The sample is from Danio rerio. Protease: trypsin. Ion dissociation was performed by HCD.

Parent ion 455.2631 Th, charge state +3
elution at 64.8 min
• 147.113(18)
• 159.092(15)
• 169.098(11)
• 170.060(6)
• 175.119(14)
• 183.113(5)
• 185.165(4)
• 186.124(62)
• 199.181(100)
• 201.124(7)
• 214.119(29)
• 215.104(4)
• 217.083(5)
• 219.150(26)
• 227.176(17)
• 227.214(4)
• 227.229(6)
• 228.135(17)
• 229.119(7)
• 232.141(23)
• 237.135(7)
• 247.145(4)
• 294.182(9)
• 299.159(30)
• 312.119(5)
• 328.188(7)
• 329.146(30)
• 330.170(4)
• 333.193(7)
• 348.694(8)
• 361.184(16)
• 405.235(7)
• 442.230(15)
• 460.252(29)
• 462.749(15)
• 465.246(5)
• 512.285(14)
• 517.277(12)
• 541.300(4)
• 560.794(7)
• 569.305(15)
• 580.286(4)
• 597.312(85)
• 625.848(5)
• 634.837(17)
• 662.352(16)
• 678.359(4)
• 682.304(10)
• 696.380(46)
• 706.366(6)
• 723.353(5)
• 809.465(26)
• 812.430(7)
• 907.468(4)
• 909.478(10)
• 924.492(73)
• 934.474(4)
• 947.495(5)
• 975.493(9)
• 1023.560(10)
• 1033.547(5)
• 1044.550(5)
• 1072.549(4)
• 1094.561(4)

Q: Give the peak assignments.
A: 175.119 (y_1), 232.141 (y_2), 361.184 (y_3), 460.252 (y_4), 597.312 (y_5), 299.159 (y_5²⁺), 696.380 (y_6), 348.694 (y_6²⁺), 809.465 (y_7), 405.235 (y_7²⁺), 924.492 (y_8), 462.749 (y_8²⁺), 1023.560 (y_9), 512.285 (y_9²⁺), 569.305 (y_10²⁺), 625.848 (y_11²⁺), 227.176 (b_2), 580.286 (y_5-NH3), 907.468 (y_8-NH3), 560.794 (y_10-NH3²⁺), 199.181 (a_2), 186.124 (int. NV-CO), 201.124 (int. DL-CO), 214.119 (int. NV), 215.104 (int. VD), 228.135 (int. IN), 229.119 (int. DL), 237.135 (int. VH), 328.188 (int. VDL), 329.146 (int. NVD), 442.230 (int. INVD), 465.246 (int. DLVH)

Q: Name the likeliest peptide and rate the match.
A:
1. IINVDLVHVEGR (99%)

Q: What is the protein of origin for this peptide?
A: E3 UFM1-protein ligase 1 (ufl1, Q6PGY6), residues 85 to 96.

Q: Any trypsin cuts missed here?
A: No missed sites.